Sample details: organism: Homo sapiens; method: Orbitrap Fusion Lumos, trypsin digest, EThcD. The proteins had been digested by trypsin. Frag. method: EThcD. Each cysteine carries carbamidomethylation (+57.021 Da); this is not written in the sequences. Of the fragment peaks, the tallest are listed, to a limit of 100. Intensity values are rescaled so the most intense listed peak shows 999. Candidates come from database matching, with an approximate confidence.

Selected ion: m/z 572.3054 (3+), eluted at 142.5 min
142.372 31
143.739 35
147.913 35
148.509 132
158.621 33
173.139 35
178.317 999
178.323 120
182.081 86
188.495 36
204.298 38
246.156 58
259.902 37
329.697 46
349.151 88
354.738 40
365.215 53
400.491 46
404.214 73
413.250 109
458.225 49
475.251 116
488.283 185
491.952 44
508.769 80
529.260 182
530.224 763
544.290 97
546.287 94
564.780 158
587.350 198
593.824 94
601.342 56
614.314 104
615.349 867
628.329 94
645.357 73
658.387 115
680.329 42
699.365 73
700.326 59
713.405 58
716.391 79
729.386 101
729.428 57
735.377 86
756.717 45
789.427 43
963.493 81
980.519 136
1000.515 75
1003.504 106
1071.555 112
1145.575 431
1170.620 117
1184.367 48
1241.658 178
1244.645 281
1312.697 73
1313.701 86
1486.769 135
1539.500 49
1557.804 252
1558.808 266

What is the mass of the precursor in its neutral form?
1713.894 Da, the result of (m/z minus 1.00728) times 3.

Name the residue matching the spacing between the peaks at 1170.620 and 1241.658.
Gap 71.038: alanine (A), residue mass 71.037.

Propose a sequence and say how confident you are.
GSLEAAVASAEAAVELAR
Reliability: 99%
Also possible: nothing close

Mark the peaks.
y2 246.156, y6++ 329.697, y7++ 365.215, c4 404.214, b5 458.225, c5 475.251, y4 488.283, y10++ 508.769, b6 529.260, y11++ 544.290, c6 546.287, y5 587.350, y12++ 593.824, b7 628.329, c7 645.357, y6 658.387, b8 699.365, z7 713.405, c8 716.391, y15++ 729.386, y7 729.428, z10 1000.515, c11 1003.504, z11 1071.555, c13 1145.575, z12 1170.620, z13 1241.658, c14 1244.645, z14 1312.697, z14+H 1313.701, c16 1486.769, c17 1557.804, c17 iso1 1558.808

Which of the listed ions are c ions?
c4, c5, c6, c7, c8, c11, c13, c14, c16 and c17.

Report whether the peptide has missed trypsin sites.
The peptide contains none.

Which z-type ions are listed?
z7, z10, z11, z12, z13 and z14.

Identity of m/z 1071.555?
The ion z11 accounts for m/z 1071.555: the last 11 residues (ASAEAAVELAR), charge 1+.